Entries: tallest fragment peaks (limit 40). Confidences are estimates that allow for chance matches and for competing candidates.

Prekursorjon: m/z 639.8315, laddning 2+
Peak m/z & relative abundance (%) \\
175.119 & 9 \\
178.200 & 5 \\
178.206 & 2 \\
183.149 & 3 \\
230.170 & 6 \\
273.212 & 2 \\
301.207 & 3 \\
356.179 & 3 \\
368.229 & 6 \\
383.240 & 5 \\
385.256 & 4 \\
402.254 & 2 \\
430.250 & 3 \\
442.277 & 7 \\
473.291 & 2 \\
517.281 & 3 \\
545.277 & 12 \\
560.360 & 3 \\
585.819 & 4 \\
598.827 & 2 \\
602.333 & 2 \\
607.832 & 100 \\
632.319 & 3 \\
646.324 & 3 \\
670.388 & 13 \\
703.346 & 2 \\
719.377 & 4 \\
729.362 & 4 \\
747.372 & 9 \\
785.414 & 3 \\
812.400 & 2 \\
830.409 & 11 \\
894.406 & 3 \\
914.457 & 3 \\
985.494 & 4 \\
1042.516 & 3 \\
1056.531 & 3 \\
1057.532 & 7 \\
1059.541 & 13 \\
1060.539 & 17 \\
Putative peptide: [TMT6plex]-AEDTTM[Oxidation]PIR (0.99)
Modified residues: a TMT 6/10/11-plex tag on the N-terminus and oxidation on M6; Molecular formula: C50[13C]4H92N13[15N]O19S; Theoretical neutral mass: 1277.6488 Da; Precursor error: -0.3 ppm; Neutral mass: 1277.648 Da; Residues whose order the peaks leave open: P7-I8
Ions assigned:
- 607.83: parent-CH4SO++
- 670.39: y6-CH4SO+
- 545.28: b3+
- 830.41: b6-CH4SO+
- 747.37: b5+
- 175.12: y1+
- 230.17: cleaved tag
- 368.23: y3-NH3+
- 385.26: y3+
- 719.38: a5+
- 729.36: b5-H2O+
- 430.25: b2+
- 517.28: a3+
- 646.32: b4+
- 301.21: b1+
- 914.46: y8-CH4SO+
- 894.41: b6+
- 785.41: y7-CH4SO+
- 273.21: a1+
- 402.25: a2+

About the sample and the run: Sampled organism(s): Mus musculus. For digestion, trypsin was used. Data were collected with HCD fragmentation on Orbitrap Fusion Lumos.